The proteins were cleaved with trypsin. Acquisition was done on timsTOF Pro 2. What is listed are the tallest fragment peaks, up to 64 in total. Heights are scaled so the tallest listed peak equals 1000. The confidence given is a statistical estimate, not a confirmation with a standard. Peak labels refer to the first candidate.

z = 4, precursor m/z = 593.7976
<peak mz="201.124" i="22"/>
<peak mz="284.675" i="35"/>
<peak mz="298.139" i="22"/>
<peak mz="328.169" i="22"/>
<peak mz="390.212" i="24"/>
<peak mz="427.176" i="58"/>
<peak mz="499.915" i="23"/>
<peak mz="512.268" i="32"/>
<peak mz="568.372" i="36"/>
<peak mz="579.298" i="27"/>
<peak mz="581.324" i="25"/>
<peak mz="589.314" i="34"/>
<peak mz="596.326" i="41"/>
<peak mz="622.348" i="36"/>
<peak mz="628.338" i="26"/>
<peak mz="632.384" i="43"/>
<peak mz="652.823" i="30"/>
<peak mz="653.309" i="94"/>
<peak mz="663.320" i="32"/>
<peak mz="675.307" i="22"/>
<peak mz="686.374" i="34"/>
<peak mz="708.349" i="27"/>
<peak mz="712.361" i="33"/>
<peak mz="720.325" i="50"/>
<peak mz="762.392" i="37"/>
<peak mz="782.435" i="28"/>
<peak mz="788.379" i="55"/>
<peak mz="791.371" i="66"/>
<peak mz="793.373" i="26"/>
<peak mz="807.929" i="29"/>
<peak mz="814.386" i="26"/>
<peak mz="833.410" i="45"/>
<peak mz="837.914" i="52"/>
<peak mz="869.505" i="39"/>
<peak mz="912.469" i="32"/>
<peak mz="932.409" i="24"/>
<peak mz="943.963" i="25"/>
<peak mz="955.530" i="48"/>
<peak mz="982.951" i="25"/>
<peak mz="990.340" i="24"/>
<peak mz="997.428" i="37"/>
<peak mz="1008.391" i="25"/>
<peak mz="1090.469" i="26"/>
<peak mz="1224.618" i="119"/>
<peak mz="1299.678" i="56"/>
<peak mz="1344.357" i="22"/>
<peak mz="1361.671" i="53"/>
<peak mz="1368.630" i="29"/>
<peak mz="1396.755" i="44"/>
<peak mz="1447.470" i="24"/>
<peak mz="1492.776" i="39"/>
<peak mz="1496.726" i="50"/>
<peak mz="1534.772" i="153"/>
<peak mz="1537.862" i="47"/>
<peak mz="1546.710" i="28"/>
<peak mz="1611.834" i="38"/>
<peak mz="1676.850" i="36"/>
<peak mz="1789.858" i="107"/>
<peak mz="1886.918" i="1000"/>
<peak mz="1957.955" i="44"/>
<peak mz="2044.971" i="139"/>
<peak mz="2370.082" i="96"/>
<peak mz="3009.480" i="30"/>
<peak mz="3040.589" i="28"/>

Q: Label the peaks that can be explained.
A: 632.384 [y5]; 955.530 [y7]; 1224.618 [y10]; 1361.671 [y11]; 788.379 [y13^2]; 837.914 [y14^2]; 1789.858 [y15]; 1886.918 [y16]; 943.963 [y16^2]; 1957.955 [y17]; 2044.971 [y18]; 793.373 [b15-H2O^2]; 201.124 [internal IS]

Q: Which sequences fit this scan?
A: {"VDISAPDVDVHGPDWHLKM[Oxidation]PK": "secure"}

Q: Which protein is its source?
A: Neuroblast differentiation-associated protein AHNAK (AHNAK, Q09666), residues 1364 to 1384.

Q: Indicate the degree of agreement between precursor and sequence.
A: theoretical_mz=593.7980; error=-0.7 ppm.